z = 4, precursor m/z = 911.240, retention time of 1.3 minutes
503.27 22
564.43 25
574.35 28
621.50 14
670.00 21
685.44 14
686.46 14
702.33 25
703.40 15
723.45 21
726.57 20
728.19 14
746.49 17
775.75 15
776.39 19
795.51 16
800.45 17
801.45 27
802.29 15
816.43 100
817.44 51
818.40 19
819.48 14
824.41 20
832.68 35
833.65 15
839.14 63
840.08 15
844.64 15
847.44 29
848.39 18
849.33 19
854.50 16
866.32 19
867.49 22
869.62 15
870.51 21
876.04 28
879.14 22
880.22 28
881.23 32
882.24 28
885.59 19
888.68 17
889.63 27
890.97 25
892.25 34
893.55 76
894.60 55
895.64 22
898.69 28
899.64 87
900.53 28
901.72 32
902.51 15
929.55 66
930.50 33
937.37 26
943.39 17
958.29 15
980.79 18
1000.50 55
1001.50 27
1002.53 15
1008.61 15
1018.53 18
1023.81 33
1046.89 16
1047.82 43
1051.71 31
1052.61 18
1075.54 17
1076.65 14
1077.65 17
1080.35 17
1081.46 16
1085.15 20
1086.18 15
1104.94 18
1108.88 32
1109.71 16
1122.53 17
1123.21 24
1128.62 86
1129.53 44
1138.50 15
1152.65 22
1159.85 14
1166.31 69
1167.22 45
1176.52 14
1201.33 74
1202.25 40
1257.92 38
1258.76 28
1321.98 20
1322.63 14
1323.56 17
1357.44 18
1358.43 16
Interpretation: VAGEALSRPVVSDGIVLIHTSNGQLQALNQADGAIK
Conf.: likely
Next best: VAGEALSRPVVSDGLVLIHTSNGQLQALNQADGAIK (unlikely)
Mass alone cannot separate the I and L versions.
Fragment ions (top candidate): y_8 at 816.43, y_11 at 1128.62, b_24(2+) at 1201.33, b_35(3+) at 1166.31, y_9 at 929.55, b_25(3+) at 839.14, y_10 at 1000.50, y_8 13C at 817.44, y_11 13C at 1129.53, b_25(2+) at 1257.92, b_17(2+) at 832.68, y_9 13C at 930.50, b_30(3+) at 1023.81, b_22(2+) at 1108.88, b_21(2+) at 1051.71, y_6 at 574.35, y_10 13C at 1001.50, y_7 at 702.33, y_22(2+) at 1152.65, y_5 at 503.27, b_14(2+) at 670.00, b_15(2+) at 726.57, b_26(2+) at 1321.98, b_27(2+) at 1357.44

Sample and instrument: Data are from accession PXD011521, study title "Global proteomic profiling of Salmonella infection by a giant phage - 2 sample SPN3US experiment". The protease here was trypsin. The spectra were recorded on LTQ Orbitrap Velos. MS2 resolution: low (0.5 m/z tolerance).